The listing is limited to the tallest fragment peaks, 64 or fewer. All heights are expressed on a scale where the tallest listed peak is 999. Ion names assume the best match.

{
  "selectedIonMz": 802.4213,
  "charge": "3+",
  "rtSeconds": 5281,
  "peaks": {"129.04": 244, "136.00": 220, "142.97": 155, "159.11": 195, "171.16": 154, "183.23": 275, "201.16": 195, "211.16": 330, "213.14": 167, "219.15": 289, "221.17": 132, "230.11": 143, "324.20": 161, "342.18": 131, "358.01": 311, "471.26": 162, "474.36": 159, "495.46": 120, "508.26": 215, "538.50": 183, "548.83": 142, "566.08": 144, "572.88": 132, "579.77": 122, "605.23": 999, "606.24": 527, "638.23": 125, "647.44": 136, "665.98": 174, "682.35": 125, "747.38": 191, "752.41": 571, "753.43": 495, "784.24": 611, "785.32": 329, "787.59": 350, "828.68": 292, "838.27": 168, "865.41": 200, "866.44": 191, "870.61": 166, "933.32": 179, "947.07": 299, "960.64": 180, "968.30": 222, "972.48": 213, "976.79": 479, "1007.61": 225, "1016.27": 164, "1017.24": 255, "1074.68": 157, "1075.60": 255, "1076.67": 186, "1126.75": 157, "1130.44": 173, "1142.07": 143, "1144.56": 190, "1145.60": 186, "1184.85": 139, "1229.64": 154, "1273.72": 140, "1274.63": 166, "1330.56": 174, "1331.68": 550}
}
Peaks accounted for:
605.23  y5
752.41  y6
606.24  y5 iso1
358.01  b3
1075.60  y9
129.04  y1-H2O
968.30  y16^2
136.00  Y immonium
508.26  y4
865.41  y7
1144.56  b9
1076.67  y9 iso1
538.50  y9^2
1330.56  b11
665.98  b11^2
471.26  b4
230.11  b2
1273.72  b10
572.88  b9^2
Candidate: NDQLLREFQEGPLLFPPTYK (prob. 0.99)
Modifications: none
Chemical formula: C112H169N27O32
Calculated mass: 2404.2427 Da
Precursor error: -0.3 ppm
Share of listed intensity explained: 35%
Bonds covered: 10 of 19
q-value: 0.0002
From protein: Inositol polyphosphate 5-phosphatase K (Inpp5k, Q8C5L6)
Species: Mus musculus
Measured neutral mass: 2404.242 Da
Order not shown by the fragments: N1-D2, L5-Q9, P12-L13, P17-K20

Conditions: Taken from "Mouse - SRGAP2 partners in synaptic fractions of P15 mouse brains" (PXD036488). The biological source of the sample is Mus musculus. Sample details: strain: Swiss; material: brain synaptic membrane fraction; time: postnatal day 15; extract: co-immunoprecipitation, on-bead tryptic digest. The protease used was trypsin. Run on Orbitrap Fusion, fragmented with HCD. Low-resolution MS/MS; allow 0.5 m/z on fragment masses.